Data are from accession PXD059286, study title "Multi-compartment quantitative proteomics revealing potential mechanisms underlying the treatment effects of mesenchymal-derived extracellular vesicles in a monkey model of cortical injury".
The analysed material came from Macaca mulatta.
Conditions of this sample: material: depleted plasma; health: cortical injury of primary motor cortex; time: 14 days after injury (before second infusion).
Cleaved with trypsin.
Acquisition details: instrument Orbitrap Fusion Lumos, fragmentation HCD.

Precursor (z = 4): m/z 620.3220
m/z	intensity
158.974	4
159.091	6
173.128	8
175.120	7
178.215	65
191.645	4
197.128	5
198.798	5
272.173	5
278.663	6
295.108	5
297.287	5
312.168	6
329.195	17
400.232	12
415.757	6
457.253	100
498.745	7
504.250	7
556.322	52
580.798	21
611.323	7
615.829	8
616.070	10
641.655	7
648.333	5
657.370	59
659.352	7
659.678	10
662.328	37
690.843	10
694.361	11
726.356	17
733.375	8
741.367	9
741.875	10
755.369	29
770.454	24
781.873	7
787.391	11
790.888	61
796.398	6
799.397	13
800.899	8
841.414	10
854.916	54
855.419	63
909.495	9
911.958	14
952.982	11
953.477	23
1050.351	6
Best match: DGRPEIQLHNYWAQLTVGAGPR
Confidence: 0.99
Molecular formula: C110H168N34O32 | Calculated mass: 2477.2564 Da | Mass error: +1.0 ppm | Explained intensity: 67% | Bond coverage: 13 of 21 | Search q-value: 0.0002 | Protein: Sex hormone-binding globulin (SHBG, F6Z7P7) | Organism: Macaca mulatta | Observed mass: 2477.259 Da | Residues whose order the peaks leave open: D1-Q7, L8-N10
Fragment matches: 159.091 is immonium W | 175.120 is y1 | 272.173 is y2 | 278.663 is y6++ | 312.168 is y3-NH3 | 329.195 is y3 | 400.232 is y4 | 457.253 is y5 | 556.322 is y6 | 580.798 is b10++ | 616.070 is precursor-NH3++++ | 641.655 is b16+++ | 657.370 is y7 | 662.328 is b11++ | 755.369 is b12++ | 770.454 is y8 | 790.888 is b13++ | 796.398 is b7 | 854.916 is b14++ | 855.419 is b14++ M+1 | 952.982 is b16-H2O++ | 953.477 is b16-NH3++